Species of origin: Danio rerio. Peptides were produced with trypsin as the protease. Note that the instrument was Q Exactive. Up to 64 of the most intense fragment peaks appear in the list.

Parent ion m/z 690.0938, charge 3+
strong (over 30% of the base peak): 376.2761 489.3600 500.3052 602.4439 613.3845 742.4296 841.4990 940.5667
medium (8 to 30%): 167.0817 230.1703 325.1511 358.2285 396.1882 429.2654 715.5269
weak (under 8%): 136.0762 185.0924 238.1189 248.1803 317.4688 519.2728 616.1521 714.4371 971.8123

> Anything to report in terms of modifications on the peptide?
Yes: a TMT 6/10/11-plex tag on the N-terminus and a TMT 6/10/11-plex tag on K16.

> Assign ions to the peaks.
[(376.2761, "y(1)"), (489.3600, "y(2)"), (602.4439, "y(3)"), (715.5269, "y(4)"), (358.2285, "b(1)"), (429.2654, "b(2)"), (500.3052, "b(3)"), (613.3845, "b(4)"), (742.4296, "b(5)"), (841.4990, "b(6)"), (940.5667, "b(7)"), (714.4371, "a(5)"), (167.0817, "int PS-H2O"), (185.0924, "int PS"), (230.1703, "intact tag")]

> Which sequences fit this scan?
[+229.1629]-QAAIEVVPSASALIIK[+229.1629] (prob. 0.99)

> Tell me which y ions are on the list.
y1, y2, y3 and y4.

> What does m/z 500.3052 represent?
m/z 500.3052 is b(3): the first 3 residues (QAA), charge 1+.

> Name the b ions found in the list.
b1, b2, b3, b4, b5, b6 and b7.

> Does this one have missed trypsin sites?
It has none.